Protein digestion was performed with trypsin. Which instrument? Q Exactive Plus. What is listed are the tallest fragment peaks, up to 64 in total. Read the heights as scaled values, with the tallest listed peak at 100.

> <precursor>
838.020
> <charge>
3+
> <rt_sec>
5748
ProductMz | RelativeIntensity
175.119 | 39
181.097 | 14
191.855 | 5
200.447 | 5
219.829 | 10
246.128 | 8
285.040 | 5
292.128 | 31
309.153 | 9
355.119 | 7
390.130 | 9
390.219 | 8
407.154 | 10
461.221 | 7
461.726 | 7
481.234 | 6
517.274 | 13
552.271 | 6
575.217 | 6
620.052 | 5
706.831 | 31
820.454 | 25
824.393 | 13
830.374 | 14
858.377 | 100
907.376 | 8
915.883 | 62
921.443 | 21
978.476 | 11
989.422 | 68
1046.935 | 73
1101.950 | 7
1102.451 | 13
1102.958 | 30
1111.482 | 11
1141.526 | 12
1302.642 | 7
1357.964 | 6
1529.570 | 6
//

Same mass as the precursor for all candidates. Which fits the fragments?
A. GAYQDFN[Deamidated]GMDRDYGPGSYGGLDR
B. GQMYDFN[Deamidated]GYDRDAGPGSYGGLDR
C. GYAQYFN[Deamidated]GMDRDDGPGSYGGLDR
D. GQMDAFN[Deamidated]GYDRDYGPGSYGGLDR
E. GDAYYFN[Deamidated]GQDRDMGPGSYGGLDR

A, i.e. GAYQDFN[Deamidated]GMDRDYGPGSYGGLDR. A count of matched b and y ions gives 13 for A, 6 for B, 8 for C, 8 for D and 7 for E.

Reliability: very strong
Assigned peaks:
175.119 → y1+
517.274 → y5+
824.393 → y8+
921.443 → y9+
461.221 → y9++
978.476 → y10+
1141.526 → y11+
706.831 → y13++
858.377 → y16++
915.883 → y17++
989.422 → y18++
1046.935 → y19++
292.128 → b3+
907.376 → y17-NH3++
1101.950 → y20-H2O++
1102.451 → y20-NH3++
1102.958 → b21-H2O++
407.154 → internal YQD
461.726 → y9++ iso1